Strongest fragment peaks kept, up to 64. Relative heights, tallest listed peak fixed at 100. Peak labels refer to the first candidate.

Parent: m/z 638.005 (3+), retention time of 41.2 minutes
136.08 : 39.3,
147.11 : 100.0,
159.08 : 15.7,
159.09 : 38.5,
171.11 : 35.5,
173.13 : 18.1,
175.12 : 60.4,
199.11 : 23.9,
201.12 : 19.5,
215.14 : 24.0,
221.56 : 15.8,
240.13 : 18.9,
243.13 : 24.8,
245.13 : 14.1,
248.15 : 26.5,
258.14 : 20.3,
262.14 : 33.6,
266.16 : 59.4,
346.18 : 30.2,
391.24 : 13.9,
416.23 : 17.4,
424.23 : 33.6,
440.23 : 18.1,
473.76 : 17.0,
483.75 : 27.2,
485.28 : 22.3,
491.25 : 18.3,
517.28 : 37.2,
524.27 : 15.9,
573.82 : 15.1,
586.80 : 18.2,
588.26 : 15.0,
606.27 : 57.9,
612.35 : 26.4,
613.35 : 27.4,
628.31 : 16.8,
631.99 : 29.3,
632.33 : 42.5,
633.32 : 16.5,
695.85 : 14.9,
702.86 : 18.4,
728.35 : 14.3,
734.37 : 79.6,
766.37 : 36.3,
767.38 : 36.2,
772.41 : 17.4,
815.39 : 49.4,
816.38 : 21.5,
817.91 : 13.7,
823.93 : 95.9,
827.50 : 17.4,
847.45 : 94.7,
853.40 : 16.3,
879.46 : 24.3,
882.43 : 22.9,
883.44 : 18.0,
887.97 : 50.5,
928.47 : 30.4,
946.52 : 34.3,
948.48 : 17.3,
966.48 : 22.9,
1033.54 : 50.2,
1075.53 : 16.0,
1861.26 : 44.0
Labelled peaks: 147.11 = y1, 262.14 = y2, 491.25 = y4, 606.27 = y5, 734.37 = y6, 847.45 = y7, 424.23 = y7^2+, 946.52 = y8, 473.76 = y8^2+, 1033.54 = y9, 517.28 = y9^2+, 573.82 = y10^2+, 702.86 = y12^2+, 767.38 = y13^2+, 823.93 = y14^2+, 887.97 = y15^2+, 266.16 = b2, 766.37 = b6, 879.46 = b7, 440.23 = b7^2+, 966.48 = b8, 483.75 = b8^2+, 883.44 = b15^2+, 588.26 = y5-H2O, 248.15 = b2-H2O, 948.48 = b8-H2O, 524.27 = b9-H2O^2+, 631.99 = parent-H2O^3+, 632.33 = parent-NH3^3+, 173.13 = LS-CO internal, 201.12 = LS internal, 215.14 = LE-CO internal, 243.13 = LE internal
Putative peptide: HKLEEELSVLKDQTDK
Assignment confidence: firm
Modified residues: none
Formula: C82H138N22O30
Calculated monoisotopic mass: 1910.9949 Da
Explained intensity: 62%
From protein: Golgin subfamily A member 4 (GOLGA4, Q13439)
Residues the ladder does not order: Q13-T14

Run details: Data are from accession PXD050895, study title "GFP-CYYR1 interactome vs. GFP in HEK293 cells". The sample material stems from Homo sapiens. Recorded for this sample: strain: HEK293; material: cell lysate; extract: GFP-Trap affinity pull-down. Peptides were generated by digestion with trypsin. Fragmentation was carried out by HCD, with Q Exactive HF-X as the instrument.